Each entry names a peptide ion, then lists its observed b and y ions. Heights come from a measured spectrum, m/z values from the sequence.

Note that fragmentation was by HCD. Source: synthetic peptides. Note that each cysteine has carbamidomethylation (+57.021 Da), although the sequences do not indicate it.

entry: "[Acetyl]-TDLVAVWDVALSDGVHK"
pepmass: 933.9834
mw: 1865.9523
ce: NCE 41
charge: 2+
mz_values: [147.113,259.092,284.172,372.177,383.240,440.262,471.245,542.282,555.289,641.350,642.321,755.405,826.442,827.430,925.510,1040.537,1041.525,1226.616,1325.685,1396.722]
intensity_values: [3,5,28,100,2,20,60,19,5,2,15,7,8,6,6,6,3,7,3,4]
ion: ["y1","b2","y2","b3","y3","y4","b4","b5","y5","b6","y6","y7","y8","b7","y9","y10","b9","y11","y12","y13"]

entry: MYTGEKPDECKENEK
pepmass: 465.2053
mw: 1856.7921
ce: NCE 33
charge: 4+
mz_values: [147.113,260.124,276.155,295.111,324.172,383.501,390.198,396.159,404.189,426.199,468.708,469.214,488.221,519.241,521.903,526.222,574.748,576.258,638.796,647.336,703.317,731.828,782.351,807.371,936.409,1051.440,1148.489]
intensity_values: [27,2,6,16,3,15,21,3,39,6,16,6,32,37,81,16,95,19,47,23,13,100,65,19,13,11,73]
ion: ["y1","y4++","y2","b2","y5++","y9+++","y3","b3","b7++","y10+++","y7++","y11+++","y12+++","y4","y13+++","y8++","y9++","y14+++","y10++","y5","y11++","y12++","y13++","b7","y7","b9","y9"]

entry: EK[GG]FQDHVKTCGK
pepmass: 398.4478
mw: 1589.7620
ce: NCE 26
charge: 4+
mz_values: [147.113,204.134,277.150,297.157,315.492,346.692,358.178,364.165,372.188,407.201,415.221,463.219,465.213,472.735,482.226,487.914,519.256,536.764,593.308,610.298,692.376]
intensity_values: [5,5,30,35,5,21,3,10,14,50,50,28,25,56,10,23,11,43,29,100,14]
ion: ["y1","y2","y7+++","y5++","y8+++","y6++","y9+++","y3","b2","y10+++","y7++","b10+++","y4","y8++","b11+++","y11+++","b3","y9++","y5","y10++","y6"]

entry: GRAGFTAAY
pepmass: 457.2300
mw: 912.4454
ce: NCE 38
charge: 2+
mz_values: [182.081,214.130,253.118,285.167,331.174,342.188,489.257,590.305,661.342,732.379]
intensity_values: [100,5,17,2,2,3,7,26,39,11]
ion: ["y1","b2","y2","b3","b7++","b4","b5","b6","b7","b8"]

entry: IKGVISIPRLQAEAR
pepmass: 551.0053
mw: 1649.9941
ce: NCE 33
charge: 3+
mz_values: [175.119,242.186,246.156,299.208,398.276,470.770,527.312,570.828,627.370,676.904,705.415,769.462]
intensity_values: [3,5,12,1,2,3,2,13,22,7,100,8]
ion: ["y1","b2","y2","b3","b4","y8++","y9++","y10++","y11++","y12++","y13++","y14++"]

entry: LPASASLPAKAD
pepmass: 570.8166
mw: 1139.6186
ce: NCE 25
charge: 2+
mz_values: [205.082,211.144,282.181,333.177,369.213,440.250,468.779,501.267,504.298,514.275,527.282,614.351,640.366,701.383,772.420,808.456,859.452,930.489,936.551,1027.542]
intensity_values: [7,14,9,7,7,9,5,36,30,100,9,7,14,16,9,11,14,18,2,5]
ion: ["y2","b2","b3","y3","b4","b5","b10++","y5","b11++","y11++","b6","y6","b7","y7","y8","b9","y9","y10","b10","y11"]

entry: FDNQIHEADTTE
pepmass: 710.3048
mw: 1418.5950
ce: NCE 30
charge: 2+
mz_values: [148.060,249.108,263.103,350.156,377.146,478.217,505.204,535.731,536.220,586.254,618.288,636.771,755.347,802.321,884.390,915.405,955.427,1070.454,1157.507,1171.501,1272.534]
intensity_values: [66,100,33,7,10,5,28,18,19,19,10,5,21,24,33,8,30,46,11,30,14]
ion: ["y1","y2","b2","y3","b3","b8++","b4","b9++","y5","b10++","b5","y11++","b6","y7","b7","y8","b8","b9","y10","b10","y11"]

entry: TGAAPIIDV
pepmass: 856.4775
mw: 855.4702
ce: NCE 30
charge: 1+
mz_values: [159.076,230.114,233.113,301.151,346.197,398.203,511.287,556.334,624.372,627.371,739.398]
intensity_values: [4,35,6,25,19,30,39,100,18,7,7]
ion: ["b2","b3","y2","b4","y3","b5","b6","y5","b7","y6","b8"]

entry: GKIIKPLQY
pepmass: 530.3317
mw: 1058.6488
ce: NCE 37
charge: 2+
mz_values: [182.081,186.124,299.208,310.140,375.765,412.292,423.224,520.277,540.387,637.440,648.372,750.524,761.456,874.540,878.582]
intensity_values: [24,100,51,31,2,18,7,80,6,2,33,5,20,13,3]
ion: ["y1","b2","b3","y2","b7++","b4","y3","y4","b5","b6","y5","b7","y6","y7","b8"]

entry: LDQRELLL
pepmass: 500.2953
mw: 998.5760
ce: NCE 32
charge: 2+
mz_values: [132.102,229.118,245.186,321.664,378.206,513.278,642.321,755.405,771.472,868.489,886.499]
intensity_values: [29,6,17,9,4,5,43,100,23,35,28]
ion: ["y1","b2","y2","b5++","b6++","b4","b5","b6","y6","b7","y7"]